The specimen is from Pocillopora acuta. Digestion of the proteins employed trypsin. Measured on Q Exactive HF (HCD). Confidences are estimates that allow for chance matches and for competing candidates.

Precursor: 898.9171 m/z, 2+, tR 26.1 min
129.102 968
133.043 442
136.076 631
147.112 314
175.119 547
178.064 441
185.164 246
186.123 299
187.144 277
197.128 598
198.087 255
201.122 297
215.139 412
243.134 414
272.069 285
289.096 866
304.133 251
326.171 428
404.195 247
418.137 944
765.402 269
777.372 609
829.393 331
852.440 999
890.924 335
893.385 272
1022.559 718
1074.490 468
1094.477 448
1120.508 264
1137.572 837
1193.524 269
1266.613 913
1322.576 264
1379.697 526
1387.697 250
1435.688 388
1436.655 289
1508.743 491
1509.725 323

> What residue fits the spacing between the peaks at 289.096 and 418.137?
The observed gap, 129.041, agrees with the residue mass of glutamate (E), 129.043.

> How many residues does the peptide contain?
Peptide length = 16 residues.

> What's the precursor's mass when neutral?
1795.820 Da; that is (m/z − 1.00728) times 2.

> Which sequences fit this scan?
C(+57.02)QELEDGISSTSTTLR [0.99]

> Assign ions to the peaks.
- 852.440: y(8)
- 418.137: b(3)
- 1266.613: y(12)
- 289.096: b(2)
- 1137.572: y(11)
- 197.128: internal-TL-H2O
- 175.119: y(1)
- 1379.697: y(13)
- 1508.743: y(14)
- 133.043: a(1)
- 243.134: internal-EL
- 215.139: internal-TL
- 201.122: internal-IS
- 272.069: b(2)-NH3
- 187.144: internal-TL-CO
- 765.402: y(7)

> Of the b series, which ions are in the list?
b2 and b3.